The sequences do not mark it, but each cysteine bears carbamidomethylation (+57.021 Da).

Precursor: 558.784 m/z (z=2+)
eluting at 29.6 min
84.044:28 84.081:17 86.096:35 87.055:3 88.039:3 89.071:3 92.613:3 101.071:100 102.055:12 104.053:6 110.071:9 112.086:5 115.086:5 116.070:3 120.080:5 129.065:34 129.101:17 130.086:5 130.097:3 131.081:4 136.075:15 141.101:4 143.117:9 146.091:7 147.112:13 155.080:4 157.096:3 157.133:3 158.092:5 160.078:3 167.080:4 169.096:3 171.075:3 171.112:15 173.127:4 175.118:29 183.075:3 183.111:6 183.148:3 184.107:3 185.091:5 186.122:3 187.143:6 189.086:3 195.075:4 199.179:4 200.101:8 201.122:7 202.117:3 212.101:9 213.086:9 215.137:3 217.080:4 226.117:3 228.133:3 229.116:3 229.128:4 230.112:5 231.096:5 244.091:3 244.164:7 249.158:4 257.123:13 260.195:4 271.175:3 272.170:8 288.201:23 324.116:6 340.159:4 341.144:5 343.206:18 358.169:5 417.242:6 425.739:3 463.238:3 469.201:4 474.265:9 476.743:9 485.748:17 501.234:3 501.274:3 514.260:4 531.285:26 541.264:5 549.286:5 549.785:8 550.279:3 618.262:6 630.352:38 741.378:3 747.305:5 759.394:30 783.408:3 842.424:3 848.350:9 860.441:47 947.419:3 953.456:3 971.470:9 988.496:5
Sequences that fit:
1. GAQTEVNELR | almost certain
Modified residues: none; Elemental formula: C45H77N15O18; Source protein: Keratin 18a, tandem duplicate 1 (LOC115585319, A0A671U6B7); Precursor neutral mass: 1115.553 Da; Order not shown by the fragments: G1-A2
Fragment annotation: 84.04 (imm(E-H2O)), 86.10 (imm(L/I)), 87.06 (imm(N)), 101.07 (a(2)), 102.06 (imm(E)), 112.09 (imm(R-NH3)), 129.07 (b(2)), 158.09 (y(1)-NH3), 175.12 (y(1)), 200.10 (int AQ), 201.12 (int EV-CO), 202.12 (int QT-CO), 212.10 (int QT-H2O), 213.09 (int TE-H2O), 229.12 (int EV), 229.13 (a(3)), 230.11 (int QT), 231.10 (int TE), 244.09 (int NE), 257.12 (b(3)), 271.18 (y(2)-NH3), 288.20 (y(2)), 340.16 (b(4)-H2O), 341.14 (b(4)-NH3), 358.17 (b(4)), 417.24 (y(3)), 469.20 (b(5)-H2O), 485.75 (y(8)-H2O 2+), 514.26 (y(4)-NH3), 531.29 (y(4)), 630.35 (y(5)), 741.38 (y(6)-H2O), 759.39 (y(6)), 842.42 (y(7)-H2O), 860.44 (y(7)), 971.47 (y(8)-NH3), 988.50 (y(8))

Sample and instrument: This one is from Sparus aurata. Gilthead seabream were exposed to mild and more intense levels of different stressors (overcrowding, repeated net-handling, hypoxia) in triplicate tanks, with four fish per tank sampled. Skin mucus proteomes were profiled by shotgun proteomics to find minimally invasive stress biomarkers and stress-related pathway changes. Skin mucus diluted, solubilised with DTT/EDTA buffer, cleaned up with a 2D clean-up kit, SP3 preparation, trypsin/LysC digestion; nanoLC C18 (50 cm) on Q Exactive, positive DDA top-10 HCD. Conditions of this sample: material: skin mucus; treatment: hypoxia. The proteins had been digested by trypsin. Spectra were acquired on Q Exactive.